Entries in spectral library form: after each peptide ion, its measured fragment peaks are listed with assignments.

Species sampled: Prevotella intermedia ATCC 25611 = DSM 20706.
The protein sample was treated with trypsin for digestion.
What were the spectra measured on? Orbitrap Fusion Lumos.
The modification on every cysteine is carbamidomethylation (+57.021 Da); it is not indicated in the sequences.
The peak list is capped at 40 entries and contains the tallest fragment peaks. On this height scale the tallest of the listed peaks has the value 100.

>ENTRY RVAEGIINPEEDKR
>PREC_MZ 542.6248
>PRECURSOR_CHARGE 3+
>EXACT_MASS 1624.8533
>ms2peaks
626.3629 / 100.0 b(6)
773.3796 / 71.8 y(6)
739.4470 / 38.1 b(7)
513.2786 / 37.9 b(5)
387.1934 / 32.0 y(6)++
303.2141 / 27.8 y(2)
887.4224 / 26.8 y(7)
853.4895 / 25.3 b(8)
839.3905 / 24.1
598.3679 / 23.6 a(6)
217.1369 / 16.3
870.3969 / 14.5 y(7)-NH3
711.4530 / 11.7 a(7)
547.2842 / 10.7 y(4)
676.3275 / 10.5 y(5)
532.7750 / 9.4
471.7379 / 9.1
147.1128 / 8.9
228.1343 / 8.5 int. IN
444.2155 / 8.0 y(7)++
129.1021 / 7.8
534.2867 / 7.5
937.4079 / 7.2
175.1190 / 6.9 y(1)
842.4023 / 6.9
136.0755 / 6.7
435.7020 / 6.4 y(7)-NH3++
898.3917 / 6.2
721.3302 / 5.7
952.4766 / 5.4
471.1735 / 5.2 int. PEED
456.2570 / 5.1 b(4)
227.1029 / 5.0 int. PE
110.0710 / 5.0
130.0860 / 4.8
768.3947 / 4.1
492.2458 / 4.0 y(8)-NH3++
613.2700 / 3.9
818.3581 / 3.9
1000.5066 / 3.8 y(8)
Conf.: 99%

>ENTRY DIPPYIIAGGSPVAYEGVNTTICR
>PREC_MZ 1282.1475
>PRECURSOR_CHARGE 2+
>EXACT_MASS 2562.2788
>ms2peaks
1168.5928 / 100.0
471.2605 / 80.4 int. IPPY
1752.8397 / 64.7 y(17) isotope
1480.7285 / 62.1 y(13) isotope
1681.8047 / 59.9 y(16) isotope
1479.7261 / 54.5 y(13)
358.1761 / 49.5 int. PPY
1680.8014 / 49.3 y(16)
1751.8376 / 46.5 y(17)
584.3447 / 43.9 int. PPYII
1865.9249 / 41.1 y(18) isotope
1168.0916 / 35.0 y(22)++
443.2654 / 32.9
920.4622 / 26.6 y(8)
1864.9224 / 26.0 y(18)
699.3718 / 25.5 b(6)
655.3818 / 21.7 int. PPYIIA
1624.7812 / 18.9 y(15) isotope
556.3499 / 17.5
1623.7799 / 16.7 y(15)
586.2875 / 16.1 b(5)
1212.5677 / 15.9 y(10)
1567.7607 / 15.0 y(14) isotope
261.1233 / 14.7
374.2077 / 13.5 int. PYI
770.4111 / 13.4
1566.7590 / 13.3 y(14)
1049.5054 / 13.1 y(9)
856.4573 / 12.9
136.0753 / 12.6 Imm-Y
764.3726 / 12.5 y(6)
375.2035 / 10.7
330.1813 / 10.4
1159.5863 / 10.3 y(22)-NH3++
201.1232 / 9.2 a(2)
335.1497 / 7.6 y(2)
1978.0082 / 7.6 y(19)
812.4540 / 6.6 b(7)
627.3873 / 6.0
549.2819 / 6.0 y(4)
Conf.: 99%

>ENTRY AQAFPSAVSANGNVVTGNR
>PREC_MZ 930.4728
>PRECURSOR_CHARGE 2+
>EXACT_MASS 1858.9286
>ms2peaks
1442.7350 / 100.0 y(15)
271.1404 / 58.0 b(3)
1088.5447 / 49.8 y(11)
200.1031 / 37.1 b(2)
1187.6125 / 22.0 y(12)
1001.5129 / 13.2 y(10)
1345.6819 / 11.8 y(14)
1258.6499 / 9.1 y(13)
447.2320 / 8.8 y(4)
721.8716 / 8.6 y(15)++
897.9810 / 8.6
1425.7137 / 8.3 y(15)-NH3
816.4337 / 8.0 y(8)
256.1295 / 7.5 int. PSA
546.3004 / 7.3 y(5)
355.1980 / 6.2 int. PSAV
390.2143 / 6.1 a(4)
1660.8380 / 5.9 y(17)
897.4758 / 5.8
327.2031 / 5.3
1589.8030 / 5.2 y(16)
183.0764 / 5.2 b(2)-NH3
1424.7260 / 4.4 y(15)-H2O
346.1838 / 4.2 y(3)
418.2094 / 4.2 b(4)
238.1189 / 3.9 int. PSA-H2O
1071.5205 / 3.4 y(11)-NH3
373.1873 / 3.2
795.4058 / 3.2 y(16)++
254.1140 / 2.9 b(3)-NH3
713.3604 / 2.7 y(15)-NH3++
175.1190 / 2.6 y(1)
1357.5947 / 2.6
347.1719 / 2.3 int. QAF
258.1452 / 2.2 int. SAV
401.1827 / 2.1 b(4)-NH3
120.0807 / 2.1 Imm-F
645.3683 / 2.0 y(6)
913.4497 / 2.0 b(10)-NH3
185.0921 / 1.9 int. PS
Conf.: 99%